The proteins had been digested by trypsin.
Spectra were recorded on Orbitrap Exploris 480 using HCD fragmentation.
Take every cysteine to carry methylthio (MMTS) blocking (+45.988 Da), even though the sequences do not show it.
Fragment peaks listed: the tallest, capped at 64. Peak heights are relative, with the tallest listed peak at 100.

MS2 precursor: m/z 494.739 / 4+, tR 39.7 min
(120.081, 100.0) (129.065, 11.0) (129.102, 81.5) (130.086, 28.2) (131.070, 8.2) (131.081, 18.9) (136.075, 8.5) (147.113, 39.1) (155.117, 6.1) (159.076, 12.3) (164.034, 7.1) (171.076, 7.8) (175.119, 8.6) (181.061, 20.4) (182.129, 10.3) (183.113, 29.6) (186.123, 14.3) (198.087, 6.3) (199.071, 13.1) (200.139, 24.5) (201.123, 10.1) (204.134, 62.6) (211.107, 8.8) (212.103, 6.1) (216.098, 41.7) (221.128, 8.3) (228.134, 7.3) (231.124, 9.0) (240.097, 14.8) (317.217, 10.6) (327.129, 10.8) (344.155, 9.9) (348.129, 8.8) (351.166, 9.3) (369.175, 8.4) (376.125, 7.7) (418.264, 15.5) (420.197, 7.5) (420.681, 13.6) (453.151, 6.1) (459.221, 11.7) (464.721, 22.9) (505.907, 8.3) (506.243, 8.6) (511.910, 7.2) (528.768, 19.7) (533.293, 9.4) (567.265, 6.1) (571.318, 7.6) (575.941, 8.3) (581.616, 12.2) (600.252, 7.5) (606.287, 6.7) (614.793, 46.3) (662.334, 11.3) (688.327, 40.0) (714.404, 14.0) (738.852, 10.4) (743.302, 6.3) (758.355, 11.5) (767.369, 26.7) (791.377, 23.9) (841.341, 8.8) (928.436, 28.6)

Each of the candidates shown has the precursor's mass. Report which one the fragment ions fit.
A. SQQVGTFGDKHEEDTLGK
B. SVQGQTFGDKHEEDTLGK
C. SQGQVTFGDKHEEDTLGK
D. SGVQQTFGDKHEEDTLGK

A
Counting the matched b and y ions gives 18 for A, 14 for B, 15 for C and 14 for D.

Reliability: very strong, 99%
Fragment ions: immonium F (120.081) | y1-H2O (129.102) | y2 (204.134) | y11^2 (614.793) | b2 (216.098) | y12^2 (688.327) | y1 (147.113) | y8 (928.436) | y1-NH3 (130.086) | y14^2 (767.369) | internal-QV-CO (200.139) | y7 (791.377) | y8^2 (464.721) | y9^2 (528.768) | internal-GT-CO (131.081) | y4 (418.264) | y2-H2O (186.123) | b2-NH3 (199.071) | internal-GT (159.076) | y12^3 (459.221) | y14-H2O^2 (758.355) | y6 (662.334) | b3-NH3 (327.129) | y3 (317.217) | y13^2 (738.852) | y4-NH3^2 (201.123) | b3 (344.155) | y5 (533.293) | internal-QV (228.134) | y14^3 (511.910) | b2-H2O (198.087)